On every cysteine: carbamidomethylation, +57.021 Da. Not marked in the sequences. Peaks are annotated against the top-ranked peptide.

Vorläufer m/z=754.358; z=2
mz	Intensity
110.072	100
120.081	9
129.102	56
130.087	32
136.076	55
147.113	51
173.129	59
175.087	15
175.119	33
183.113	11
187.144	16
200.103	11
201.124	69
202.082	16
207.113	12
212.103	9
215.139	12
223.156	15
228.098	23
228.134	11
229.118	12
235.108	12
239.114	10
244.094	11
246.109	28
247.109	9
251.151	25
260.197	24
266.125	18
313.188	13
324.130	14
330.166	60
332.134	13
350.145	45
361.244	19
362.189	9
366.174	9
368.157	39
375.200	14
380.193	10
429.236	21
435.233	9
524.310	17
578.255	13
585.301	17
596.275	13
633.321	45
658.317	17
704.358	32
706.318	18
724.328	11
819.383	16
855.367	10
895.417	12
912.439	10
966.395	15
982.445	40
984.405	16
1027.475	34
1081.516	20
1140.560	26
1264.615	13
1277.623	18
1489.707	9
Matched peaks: {"y1 +K": 147.113, "y2 +L": 260.197, "y3 +T": 361.244, "y4 +Y": 524.310, "y8": 1027.475, "y9 +L": 1140.560, "y10 +H": 1277.623, "b3 +ETH": 368.157, "b6 +LDQ": 724.328, "b7 +M": 855.367, "b8 +E": 984.405, "y1-H2O": 129.102, "y1-NH3": 130.087, "y7-NH3": 895.417, "b3-H2O": 350.145, "b5-H2O": 578.255, "b6-H2O": 706.318, "b8-H2O": 966.395, "internal-HLD": 366.174, "immonium H": 110.072, "immonium Y": 136.076}
Possible identities:
1. ETHLDQMEYTLK | 99%
Chemical formula: C65H102N16O23S
Calculated monoisotopic mass: 1506.7024 Da
Matched intensity: 42%
Precursor neutral mass: 1506.701 Da

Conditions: The study's record names Spodoptera frugiperda and Trichoplusia ni. Experimental condition: strain: Sf21; material: cells; extract: tryptic peptides, high pH reversed-phase prefractionated; method: MaxQuant Andromeda peak list, HCD FTMS. Digestion: trypsin. Fragments with a clear isotope pattern were recalculated as singly charged ions.